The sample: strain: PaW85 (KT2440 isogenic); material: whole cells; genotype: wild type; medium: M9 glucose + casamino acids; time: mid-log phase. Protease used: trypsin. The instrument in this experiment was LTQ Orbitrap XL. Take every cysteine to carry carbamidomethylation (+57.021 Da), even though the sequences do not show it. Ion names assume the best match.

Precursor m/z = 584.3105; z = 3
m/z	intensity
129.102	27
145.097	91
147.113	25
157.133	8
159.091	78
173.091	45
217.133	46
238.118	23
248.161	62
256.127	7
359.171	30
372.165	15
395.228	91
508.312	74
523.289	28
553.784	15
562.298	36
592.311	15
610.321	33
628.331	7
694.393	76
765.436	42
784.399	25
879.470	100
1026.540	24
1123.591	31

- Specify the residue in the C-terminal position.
  K (lysine).

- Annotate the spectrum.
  {"y1+ +K": 147.113, "y2+ +T": 248.161, "y3+ +F": 395.228, "y4+ +I": 508.312, "y5+ +W": 694.393, "y6+ +A": 765.436, "y7+ +N": 879.470, "y8+ +F": 1026.540, "y9+ +P": 1123.591, "y9++": 562.298, "b2+ +TA": 173.091, "b7+": 628.331, "y1-H2O+": 129.102, "y9-NH3++": 553.784, "b6-H2O+": 523.289, "b7-H2O+": 610.321, "a2+": 145.097, "internal-GPT-H2O": 238.118, "internal-GPT": 256.127, "internal-PFN": 359.171, "internal-NAW": 372.165, "immonium W": 159.091}

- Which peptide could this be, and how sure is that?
  TAGPTLSPFNAWIFTK
Probability correct: 0.99
Other contenders: none